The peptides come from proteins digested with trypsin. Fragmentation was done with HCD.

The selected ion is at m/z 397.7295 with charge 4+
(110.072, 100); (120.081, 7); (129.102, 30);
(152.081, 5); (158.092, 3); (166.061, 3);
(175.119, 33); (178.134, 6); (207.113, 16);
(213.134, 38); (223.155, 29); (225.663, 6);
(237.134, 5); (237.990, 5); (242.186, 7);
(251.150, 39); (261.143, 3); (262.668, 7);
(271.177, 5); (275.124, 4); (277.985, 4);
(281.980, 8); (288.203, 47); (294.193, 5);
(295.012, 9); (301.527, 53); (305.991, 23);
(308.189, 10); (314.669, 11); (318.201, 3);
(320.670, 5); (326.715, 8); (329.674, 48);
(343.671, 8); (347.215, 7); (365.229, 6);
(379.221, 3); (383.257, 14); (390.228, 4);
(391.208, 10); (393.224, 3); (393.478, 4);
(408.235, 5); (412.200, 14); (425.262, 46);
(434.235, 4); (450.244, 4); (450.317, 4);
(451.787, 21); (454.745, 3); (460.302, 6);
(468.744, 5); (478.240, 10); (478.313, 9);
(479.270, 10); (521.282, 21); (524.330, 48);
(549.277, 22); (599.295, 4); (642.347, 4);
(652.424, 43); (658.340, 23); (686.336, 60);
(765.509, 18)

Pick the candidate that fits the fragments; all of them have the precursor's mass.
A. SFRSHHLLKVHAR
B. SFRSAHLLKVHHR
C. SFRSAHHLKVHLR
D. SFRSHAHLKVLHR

Which one? C, SFRSAHHLKVHLR. The b and y ion matches total 3 for A, 9 for B, 21 for C and 17 for D.

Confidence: 99%
Fragment assignments: 175.119 y1, 288.203 y2, 425.262 y3, 213.134 y3++, 524.330 y4, 262.668 y4++, 652.424 y5, 326.715 y5++, 765.509 y6, 383.257 y6++, 451.787 y7++, 301.527 y7+++, 347.215 y8+++, 391.208 b3, 478.240 b4, 549.277 b5, 686.336 b6, 343.671 b6++, 412.200 b7++, 468.744 b8++, 434.235 b11+++, 158.092 y1-NH3, 271.177 y2-NH3, 408.235 y3-NH3, 318.201 y5-NH3++, 642.347 b11-NH3++, 207.113 a2, 450.244 a4, 521.282 a5, 658.340 a6, 393.224 prec-H2O++++, 223.155 int(HL-CO), 237.134 int(VH), 242.186 int(LK), 251.150 int(HL), 275.124 int(HH), 365.229 int(KVH), 478.313 int(HLKV), 110.072 H immonium, 120.081 F immonium, 393.478 prec-H2O++++ isotope